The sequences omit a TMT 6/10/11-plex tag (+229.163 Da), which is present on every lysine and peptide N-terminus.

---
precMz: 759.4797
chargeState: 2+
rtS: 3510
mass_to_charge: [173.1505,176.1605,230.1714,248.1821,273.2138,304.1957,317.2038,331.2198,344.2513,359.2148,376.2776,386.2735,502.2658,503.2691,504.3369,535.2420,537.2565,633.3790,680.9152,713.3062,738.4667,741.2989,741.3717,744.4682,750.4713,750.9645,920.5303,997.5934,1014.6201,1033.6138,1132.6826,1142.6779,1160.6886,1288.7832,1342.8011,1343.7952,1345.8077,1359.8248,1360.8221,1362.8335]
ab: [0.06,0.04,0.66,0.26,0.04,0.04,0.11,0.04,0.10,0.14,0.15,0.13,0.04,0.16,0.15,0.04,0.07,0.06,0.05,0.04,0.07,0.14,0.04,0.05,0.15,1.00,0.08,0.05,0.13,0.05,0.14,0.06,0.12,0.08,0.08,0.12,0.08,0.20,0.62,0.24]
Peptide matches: {"RVISSIEQK": "50%", "RVLSSIEQK": "50%"}
I/L variants: identical fragment masses.
Ions assigned for the first candidate: 750.9645 -> precursor-NH3²⁺ | 230.1714 -> tag ion | 376.2776 -> y1 | 750.4713 -> precursor-H2O²⁺ | 504.3369 -> y2 | 1132.6826 -> y8 | 1014.6201 -> b7 | 386.2735 -> b1 | 920.5303 -> y6 | 633.3790 -> y3 | 1142.6779 -> b8 | 1033.6138 -> y7 | 997.5934 -> b7-NH3

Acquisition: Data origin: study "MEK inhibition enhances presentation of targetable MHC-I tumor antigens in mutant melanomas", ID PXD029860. The sample is from Homo sapiens. Recorded for this sample: strain: SK-MEL-28; material: melanoma cells. enzyme=trypsin. The measurements used Orbitrap Exploris 480 as the mass spectrometer and HCD for fragmentation.